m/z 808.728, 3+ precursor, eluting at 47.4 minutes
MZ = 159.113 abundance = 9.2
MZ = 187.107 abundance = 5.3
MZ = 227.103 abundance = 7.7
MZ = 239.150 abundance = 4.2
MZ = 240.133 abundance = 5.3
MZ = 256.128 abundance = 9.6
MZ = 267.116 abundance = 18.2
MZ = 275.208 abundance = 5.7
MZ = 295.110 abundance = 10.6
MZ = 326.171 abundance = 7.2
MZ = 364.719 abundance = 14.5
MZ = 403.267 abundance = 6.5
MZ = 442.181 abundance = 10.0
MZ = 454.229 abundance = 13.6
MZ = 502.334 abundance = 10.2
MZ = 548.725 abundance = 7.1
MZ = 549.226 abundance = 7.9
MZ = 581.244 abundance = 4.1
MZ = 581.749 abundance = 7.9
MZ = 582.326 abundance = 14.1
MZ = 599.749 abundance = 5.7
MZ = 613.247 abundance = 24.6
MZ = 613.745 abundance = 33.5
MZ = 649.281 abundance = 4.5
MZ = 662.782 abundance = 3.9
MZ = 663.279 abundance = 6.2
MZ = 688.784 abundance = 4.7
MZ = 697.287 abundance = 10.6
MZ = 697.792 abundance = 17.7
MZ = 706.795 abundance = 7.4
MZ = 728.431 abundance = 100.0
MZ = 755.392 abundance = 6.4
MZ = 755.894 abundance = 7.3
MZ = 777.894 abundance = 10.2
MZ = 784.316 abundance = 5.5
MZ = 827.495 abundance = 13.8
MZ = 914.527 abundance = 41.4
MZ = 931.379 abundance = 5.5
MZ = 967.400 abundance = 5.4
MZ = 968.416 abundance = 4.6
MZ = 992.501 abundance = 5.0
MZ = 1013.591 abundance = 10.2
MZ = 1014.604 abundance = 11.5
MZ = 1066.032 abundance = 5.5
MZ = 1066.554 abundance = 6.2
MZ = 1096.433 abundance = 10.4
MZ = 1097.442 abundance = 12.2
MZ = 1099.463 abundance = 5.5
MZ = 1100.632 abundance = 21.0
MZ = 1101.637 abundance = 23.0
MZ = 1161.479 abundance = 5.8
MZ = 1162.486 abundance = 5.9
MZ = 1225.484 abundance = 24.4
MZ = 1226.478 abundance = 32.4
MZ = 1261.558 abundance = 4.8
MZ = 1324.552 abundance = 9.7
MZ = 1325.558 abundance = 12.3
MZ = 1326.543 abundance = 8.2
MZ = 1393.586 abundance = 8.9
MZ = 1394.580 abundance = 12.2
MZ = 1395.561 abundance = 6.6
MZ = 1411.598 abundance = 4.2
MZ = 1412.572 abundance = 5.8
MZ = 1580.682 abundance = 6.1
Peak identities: 275.208 y2 | 403.267 y3 | 502.334 y4 | 728.431 y6 | 364.719 y6^2 | 827.495 y7 | 914.527 y8 | 1013.591 y9 | 1100.632 y10 | 295.110 b2 | 442.181 b3 | 967.400 b8 | 1096.433 b9 | 548.725 b9^2 | 1225.484 b10 | 613.247 b10^2 | 1324.552 b11 | 662.782 b11^2 | 1411.598 b12 | 1161.479 b10-CH4SO | 1393.586 b12-H2O | 697.287 b12-H2O^2 | 267.116 a2 | 159.113 int. VS-CO | 187.107 int. VS | 227.103 int. PE | 326.171 int. VPE | 454.229 int. PEVQ | 582.326 int. PEVQK | 549.226 b9^2 M+1 | 613.745 b10^2 M+1 | 663.279 b11^2 M+1 | 697.792 b12-H2O^2 M+1 | 1097.442 b9 M+1 | 1101.637 y10 M+1 | 1162.486 b10-CH4SO M+1 | 1226.478 b10 M+1 | 1325.558 b11 M+1 | 1394.580 b12-H2O M+1
First choice: M(+15.99)FFASHTEEEVSVSVPEVQKK
Assignment confidence: firm, 99%
Also possible: n/a
Modified residues: oxidation on M1
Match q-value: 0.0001
From protein: Titin (Ttn, A2ASS6)
Protein positions: 10133-10153
Species: Mus musculus

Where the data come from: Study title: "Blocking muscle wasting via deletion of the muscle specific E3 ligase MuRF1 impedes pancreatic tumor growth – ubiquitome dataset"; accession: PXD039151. Sample from Mus musculus. Sample details: material: tibialis anterior muscle (pooled); extract: diGly (K-ε-GG) ubiquitin remnant peptide enrichment. The digesting enzyme was trypsin. Mass spectrometer Orbitrap Fusion Lumos, fragmentation HCD.